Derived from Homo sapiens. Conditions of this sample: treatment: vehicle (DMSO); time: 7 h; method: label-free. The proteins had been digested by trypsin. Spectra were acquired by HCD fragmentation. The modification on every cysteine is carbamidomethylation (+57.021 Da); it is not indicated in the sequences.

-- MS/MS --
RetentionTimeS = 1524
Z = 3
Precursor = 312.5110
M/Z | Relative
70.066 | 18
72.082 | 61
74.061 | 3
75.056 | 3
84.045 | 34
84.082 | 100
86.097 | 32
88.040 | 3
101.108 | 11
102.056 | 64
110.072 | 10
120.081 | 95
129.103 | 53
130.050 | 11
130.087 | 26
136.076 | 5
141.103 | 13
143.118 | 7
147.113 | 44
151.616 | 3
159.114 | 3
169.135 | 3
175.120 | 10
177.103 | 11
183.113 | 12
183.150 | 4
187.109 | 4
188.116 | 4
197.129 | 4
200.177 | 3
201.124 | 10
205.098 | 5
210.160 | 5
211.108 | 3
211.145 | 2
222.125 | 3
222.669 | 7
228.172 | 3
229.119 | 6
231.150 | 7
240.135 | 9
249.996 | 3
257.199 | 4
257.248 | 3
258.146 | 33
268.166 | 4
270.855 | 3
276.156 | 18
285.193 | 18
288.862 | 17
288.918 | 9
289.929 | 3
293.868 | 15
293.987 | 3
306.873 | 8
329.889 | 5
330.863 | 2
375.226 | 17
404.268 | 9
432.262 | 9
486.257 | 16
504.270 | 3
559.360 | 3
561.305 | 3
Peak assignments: 147.113 -> y1 +K | 74.061 -> y1 2+ | 276.156 -> y2 +E | 375.226 -> y3 +V | 188.116 -> y3 2+ | 504.270 -> y4 +E | 228.172 -> b2 +KV | 285.193 -> b3 +G | 432.262 -> b4 +F | 561.305 -> b5 +E | 129.103 -> y1-H2O | 130.087 -> y1-NH3 | 258.146 -> y2-H2O | 486.257 -> y4-H2O | 210.160 -> b2-H2O | 211.145 -> b2-NH3 | 268.166 -> b3-NH3 | 101.108 -> a1 | 200.177 -> a2 | 257.199 -> a3 | 404.268 -> a4 | 177.103 -> int GF-CO | 201.124 -> int EV-CO | 205.098 -> int GF | 211.108 -> int EV-H2O | 229.119 -> int EV | 72.082 -> immonium V | 84.045 -> immonium E-H2O | 84.082 -> immonium K-NH3 | 102.056 -> immonium E | 120.081 -> immonium F
Assignment: KVGFEVEK
Probability: 99%
Modified residues: none | Chemical formula: C43H70N10O13 | Error: -1.3 ppm | Bond coverage: 6 of 7 | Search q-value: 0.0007 | Species: Homo sapiens | Order not fixed by the main ion series: K1-V2